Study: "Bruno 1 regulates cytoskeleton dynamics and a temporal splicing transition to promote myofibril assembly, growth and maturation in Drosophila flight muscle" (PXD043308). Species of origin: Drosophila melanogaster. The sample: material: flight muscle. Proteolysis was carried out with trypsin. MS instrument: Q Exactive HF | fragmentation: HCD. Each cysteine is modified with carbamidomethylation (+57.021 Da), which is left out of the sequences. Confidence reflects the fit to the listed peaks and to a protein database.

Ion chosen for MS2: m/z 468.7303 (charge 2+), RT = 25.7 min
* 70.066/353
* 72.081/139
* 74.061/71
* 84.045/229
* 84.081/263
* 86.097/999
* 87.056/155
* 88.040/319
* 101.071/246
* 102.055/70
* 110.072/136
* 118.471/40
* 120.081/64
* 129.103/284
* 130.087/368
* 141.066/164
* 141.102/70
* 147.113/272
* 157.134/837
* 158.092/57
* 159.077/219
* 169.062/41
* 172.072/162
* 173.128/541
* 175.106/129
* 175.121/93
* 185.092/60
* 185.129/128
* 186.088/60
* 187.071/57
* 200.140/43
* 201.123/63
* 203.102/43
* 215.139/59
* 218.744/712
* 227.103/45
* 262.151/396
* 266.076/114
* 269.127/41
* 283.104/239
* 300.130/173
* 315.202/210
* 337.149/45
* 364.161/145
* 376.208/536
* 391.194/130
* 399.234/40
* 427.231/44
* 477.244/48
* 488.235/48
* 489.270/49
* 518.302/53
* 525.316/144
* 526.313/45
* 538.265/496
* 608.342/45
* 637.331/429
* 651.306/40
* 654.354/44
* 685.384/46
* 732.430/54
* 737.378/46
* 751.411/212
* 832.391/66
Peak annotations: {"175.121": "y1 +R", "262.151": "y2 +S", "391.194": "y3 +E", "538.265": "y4 +F", "637.331": "y5 +V", "172.072": "b2 +NG", "300.130": "b3 +Q", "158.092": "y1-17", "283.104": "b3-17", "87.056": "a1", "72.081": "immonium V", "84.045": "immonium E-18", "101.071": "immonium Q", "102.055": "immonium E", "120.081": "immonium F"}
Putative IDs:
#1 NGQVFESR (99%)
Elemental formula: C39H61N13O14
Theoretical neutral mass: 935.4461 Da
Precursor mass error: -0.0 ppm
Share of listed intensity explained: 27%
Neutral mass: 935.446 Da